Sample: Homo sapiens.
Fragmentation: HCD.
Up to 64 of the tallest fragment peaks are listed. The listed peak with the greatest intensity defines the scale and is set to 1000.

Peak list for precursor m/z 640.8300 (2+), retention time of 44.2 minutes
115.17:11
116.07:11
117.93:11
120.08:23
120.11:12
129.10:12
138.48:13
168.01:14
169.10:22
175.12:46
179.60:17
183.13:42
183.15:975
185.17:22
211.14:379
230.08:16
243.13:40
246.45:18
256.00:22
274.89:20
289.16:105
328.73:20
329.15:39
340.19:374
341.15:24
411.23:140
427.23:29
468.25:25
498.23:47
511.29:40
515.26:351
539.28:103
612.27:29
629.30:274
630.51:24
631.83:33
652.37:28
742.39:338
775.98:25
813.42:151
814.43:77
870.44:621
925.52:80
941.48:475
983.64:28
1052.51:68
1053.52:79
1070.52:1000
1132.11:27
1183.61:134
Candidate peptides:
1. PIEAGAINPENR, fairly confident, 90%
PTMs: none
Formula: C54H89N17O19
Share of listed intensity explained: 89%
Residues the ladder does not order: P9-E10
Annotation: 175.12 is y1, 183.15 is a2, 211.14 is b2, 243.13 is internal IE, 289.16 is y2, 329.15 is internal EAGA, 340.19 is b3, 411.23 is b4, 468.25 is b5, 498.23 is y4-NH3, 515.26 is y4, 539.28 is b6, 612.27 is y5-NH3, 629.30 is y5, 631.83 is precursor-H2O 2+, 652.37 is b7, 742.39 is y6, 813.42 is y7, 870.44 is y8, 941.48 is y9, 1052.51 is y10-H2O, 1070.52 is y10, 1183.61 is y11